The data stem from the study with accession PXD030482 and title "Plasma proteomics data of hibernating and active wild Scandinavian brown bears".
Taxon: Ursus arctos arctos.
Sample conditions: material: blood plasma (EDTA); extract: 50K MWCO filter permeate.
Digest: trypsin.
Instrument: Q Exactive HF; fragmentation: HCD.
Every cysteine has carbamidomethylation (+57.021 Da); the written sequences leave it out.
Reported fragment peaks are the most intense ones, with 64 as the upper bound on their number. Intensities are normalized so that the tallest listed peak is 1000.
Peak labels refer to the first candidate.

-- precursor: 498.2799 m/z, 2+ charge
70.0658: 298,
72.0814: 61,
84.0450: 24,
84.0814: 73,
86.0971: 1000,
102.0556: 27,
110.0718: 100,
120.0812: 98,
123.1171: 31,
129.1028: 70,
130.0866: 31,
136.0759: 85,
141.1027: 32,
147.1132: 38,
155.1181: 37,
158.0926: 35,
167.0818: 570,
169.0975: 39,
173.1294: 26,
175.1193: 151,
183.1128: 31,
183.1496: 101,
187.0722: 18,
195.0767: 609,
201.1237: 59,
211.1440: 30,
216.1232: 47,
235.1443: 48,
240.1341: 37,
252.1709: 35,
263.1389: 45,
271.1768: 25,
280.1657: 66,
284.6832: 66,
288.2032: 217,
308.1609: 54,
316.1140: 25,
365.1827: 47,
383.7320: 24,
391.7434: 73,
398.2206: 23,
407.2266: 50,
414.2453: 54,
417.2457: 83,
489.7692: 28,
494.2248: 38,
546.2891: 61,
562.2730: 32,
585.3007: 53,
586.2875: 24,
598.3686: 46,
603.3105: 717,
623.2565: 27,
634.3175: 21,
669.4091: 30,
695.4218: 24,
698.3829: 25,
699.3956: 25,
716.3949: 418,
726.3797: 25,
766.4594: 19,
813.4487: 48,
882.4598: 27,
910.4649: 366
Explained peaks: y1 (175.12); y2 (288.20); y3 (417.25); y4 (546.29); y5 (603.31); y6 (716.39); y7 (813.45); y7^2 (407.23); b2 (183.11); b3 (280.17); y1-NH3 (158.09); y2-NH3 (271.18); y5-H2O (585.30); y5-NH3 (586.29); y6-H2O (698.38); y7-H2O^2 (398.22); a2 (155.12); a3 (252.17); prec-NH3^2 (489.77); internal S[-18.0106]P (167.08); internal PL-CO (183.15); internal GE (187.07); internal PL (211.14); internal GEE (316.11); immonium P (70.07); immonium E-H2O (84.05); immonium L/I (86.10); immonium E (102.06)
Sequence: LS[-18.0106]PLGEELR
Certainty: 0.90
PTMs: dehydration on S2; Chemical formula: C44H74N12O14; Error: +0.5 ppm; Backbone bonds with an ion: 7 of 8; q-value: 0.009; Residues whose order the peaks leave open: L1-S2